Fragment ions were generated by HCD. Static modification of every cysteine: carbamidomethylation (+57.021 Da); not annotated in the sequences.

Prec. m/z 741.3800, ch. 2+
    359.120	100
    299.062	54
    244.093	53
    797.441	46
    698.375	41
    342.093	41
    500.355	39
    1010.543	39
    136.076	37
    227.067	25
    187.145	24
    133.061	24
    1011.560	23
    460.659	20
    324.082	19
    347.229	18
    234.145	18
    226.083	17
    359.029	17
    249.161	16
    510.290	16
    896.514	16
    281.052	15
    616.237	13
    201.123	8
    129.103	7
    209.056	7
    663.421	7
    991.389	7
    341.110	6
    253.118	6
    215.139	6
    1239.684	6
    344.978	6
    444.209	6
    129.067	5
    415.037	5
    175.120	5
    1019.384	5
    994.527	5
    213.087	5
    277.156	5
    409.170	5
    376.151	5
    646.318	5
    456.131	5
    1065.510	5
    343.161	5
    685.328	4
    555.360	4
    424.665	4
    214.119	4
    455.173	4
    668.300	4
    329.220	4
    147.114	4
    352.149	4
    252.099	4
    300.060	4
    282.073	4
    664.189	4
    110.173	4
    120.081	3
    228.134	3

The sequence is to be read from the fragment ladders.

Precursor record: m/z 741.3800 | charge 2+ | neutral mass 1480.745 Da.

The y-ion series, read from the C-terminus, with a start of 19.018 (water plus a proton):
y1 147.114: +128.096 = K
y2 234.145: +87.031 = S
y3 347.229: +113.084 = L/I
y4 510.290: +163.061 = Y
y6 698.375: +188.085 = a gap, perhaps S + T
y7 797.441: +99.066 = V
y8 896.514: +99.073 = V
y9 1010.543: +114.029 = N
Mass difference, last y ion to MH+: 471.21 = an unread stretch

The b series is read from the N-terminus and starts from a proton (1.007):
b2 244.093: +243.086 = a gap, perhaps D + Q, or E + N, or G + W
b3 359.120: +115.027 = D
b 685.328: +326.208 = an unread stretch

b 359.120 plus y 1010.543 differs from the neutral mass plus two protons by 113.10 = L/I

Partial sequence: (243.086 Da)DLNVV(188.085 Da)YLSK. L = Leu or Ile.

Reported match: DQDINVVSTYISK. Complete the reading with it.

Gap 243.086 -> DQ (243.086)
Gap 188.085 -> ST (188.080)
The whole peptide comes to 1480.741 Da, against 1480.745 measured.

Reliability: 0.99
Fragment assignments: 129.103 y1-H2O, 136.076 immonium Y, 147.114 y1, 201.123 int(IS), 214.119 int(NV), 226.083 b2-H2O, 227.067 b2-NH3, 228.134 int(IN), 234.145 y2, 244.093 b2, 249.161 int(YI-CO), 277.156 int(YI), 329.220 y3-H2O, 341.110 b3-H2O, 342.093 b3-NH3, 343.161 int(DIN), 347.229 y3, 352.149 int(STY), 359.120 b3, 455.173 b4-NH3, 510.290 y4, 668.300 b6-NH3, 685.328 b6, 698.375 y6, 797.441 y7, 896.514 y8, 1010.543 y9